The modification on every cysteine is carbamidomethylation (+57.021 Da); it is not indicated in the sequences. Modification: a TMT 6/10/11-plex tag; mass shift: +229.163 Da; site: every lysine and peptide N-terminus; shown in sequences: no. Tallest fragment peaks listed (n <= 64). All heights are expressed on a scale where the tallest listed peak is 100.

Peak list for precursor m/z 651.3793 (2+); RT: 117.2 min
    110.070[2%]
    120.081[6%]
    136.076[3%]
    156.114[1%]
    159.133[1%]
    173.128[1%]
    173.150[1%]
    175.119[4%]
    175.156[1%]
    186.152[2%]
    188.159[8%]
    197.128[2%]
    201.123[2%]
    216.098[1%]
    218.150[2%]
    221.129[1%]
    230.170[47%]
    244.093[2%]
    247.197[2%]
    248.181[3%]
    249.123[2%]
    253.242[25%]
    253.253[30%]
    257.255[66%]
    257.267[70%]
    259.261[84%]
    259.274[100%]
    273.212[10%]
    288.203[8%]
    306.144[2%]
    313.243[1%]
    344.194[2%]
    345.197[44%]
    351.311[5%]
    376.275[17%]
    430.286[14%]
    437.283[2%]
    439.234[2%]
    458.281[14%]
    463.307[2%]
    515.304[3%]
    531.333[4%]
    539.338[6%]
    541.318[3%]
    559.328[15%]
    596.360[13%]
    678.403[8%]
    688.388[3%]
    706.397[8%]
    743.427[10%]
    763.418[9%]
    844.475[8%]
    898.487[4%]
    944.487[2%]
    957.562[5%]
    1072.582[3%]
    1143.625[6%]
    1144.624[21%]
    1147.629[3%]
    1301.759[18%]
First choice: DITFGYK
Confidence: 0.99
Formula: C56[13C]8H98N10[15N]2O16; Calculated mass: 1300.7433 Da; Precursor mass error: +0.6 ppm; Intensity explained: 32%; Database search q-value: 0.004; Protein: Vitellogenin (MGAL_10B083961, A0A8B6F3S5); Organism: Mytilus galloprovincialis
Fragment assignments:
120.081,imm F
136.076,imm Y
230.170,tag ion
306.144,internal TFG
345.197,b(1)
376.275,y(1)
430.286,a(2)
458.281,b(2)
531.333,a(3)
539.338,y(2)
541.318,b(3)-18
559.328,b(3)
596.360,y(3)
678.403,a(4)
688.388,b(4)-18
706.397,b(4)
743.427,y(4)
763.418,b(5)
844.475,y(5)
957.562,y(6)

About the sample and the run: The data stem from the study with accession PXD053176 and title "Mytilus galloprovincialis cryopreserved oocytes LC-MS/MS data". The sample under study is from Mytilus galloprovincialis. Conditions of this sample: material: oocytes; multiplexed conditions: seawater control, DMSO 1.5 M, ethylene glycol 1.5 M, each cryoprotectant with flash freezing or monitored slow freezing; fraction: 5. Proteins were cut into peptides with trypsin. Run on LTQ Orbitrap Elite.